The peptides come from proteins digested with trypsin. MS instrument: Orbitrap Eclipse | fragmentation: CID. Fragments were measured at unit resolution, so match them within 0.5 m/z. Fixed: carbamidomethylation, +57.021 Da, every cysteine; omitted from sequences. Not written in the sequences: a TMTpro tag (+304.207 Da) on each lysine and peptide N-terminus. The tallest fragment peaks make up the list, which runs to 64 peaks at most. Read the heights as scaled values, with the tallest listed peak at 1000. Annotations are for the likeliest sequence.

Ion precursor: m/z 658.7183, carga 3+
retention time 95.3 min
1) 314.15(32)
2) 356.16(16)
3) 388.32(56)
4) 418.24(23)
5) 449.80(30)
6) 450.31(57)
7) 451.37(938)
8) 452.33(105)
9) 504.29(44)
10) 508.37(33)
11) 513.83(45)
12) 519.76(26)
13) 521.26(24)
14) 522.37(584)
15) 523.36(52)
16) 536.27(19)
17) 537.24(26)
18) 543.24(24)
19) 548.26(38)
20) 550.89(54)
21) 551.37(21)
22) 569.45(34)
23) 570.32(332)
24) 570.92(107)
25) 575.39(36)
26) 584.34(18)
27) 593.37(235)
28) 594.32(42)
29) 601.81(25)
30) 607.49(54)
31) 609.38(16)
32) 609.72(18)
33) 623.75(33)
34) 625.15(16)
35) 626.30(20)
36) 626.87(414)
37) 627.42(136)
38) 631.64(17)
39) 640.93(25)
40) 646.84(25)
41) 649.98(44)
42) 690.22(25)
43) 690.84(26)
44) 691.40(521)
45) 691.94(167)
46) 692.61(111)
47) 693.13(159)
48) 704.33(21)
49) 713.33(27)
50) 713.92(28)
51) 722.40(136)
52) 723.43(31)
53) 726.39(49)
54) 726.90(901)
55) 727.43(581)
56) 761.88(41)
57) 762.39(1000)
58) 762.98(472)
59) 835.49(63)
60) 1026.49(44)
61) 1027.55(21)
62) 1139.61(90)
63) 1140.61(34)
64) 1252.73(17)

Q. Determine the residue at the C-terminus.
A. Lysine (K)

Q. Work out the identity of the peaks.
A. 451.37: y1 | 522.37: y2 | 593.37: y3 | 722.40: y4 | 835.49: y5 | 418.24: y5^2+ | 569.45: b2 | 1026.49: b6 | 513.83: b6^2+ | 1139.61: b7 | 570.32: b7^2+ | 1252.73: b8 | 626.87: b8^2+ | 691.40: b9^2+ | 726.90: b10^2+ | 762.39: b11^2+ | 504.29: y2-H2O | 575.39: y3-H2O | 704.33: y4-H2O | 551.37: b2-H2O | 452.33: y1 isotope | 523.36: y2 isotope | 594.32: y3 isotope | 723.43: y4 isotope | 1027.55: b6 isotope | 1140.61: b7 isotope

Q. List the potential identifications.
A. TYTLDQILEAAK, 99%

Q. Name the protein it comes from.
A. Putative oxidoreductase (KY5_7262, A0A291QKD0), residues 290 to 301.

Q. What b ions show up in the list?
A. b2, b6, b7, b8, b9, b10 and b11.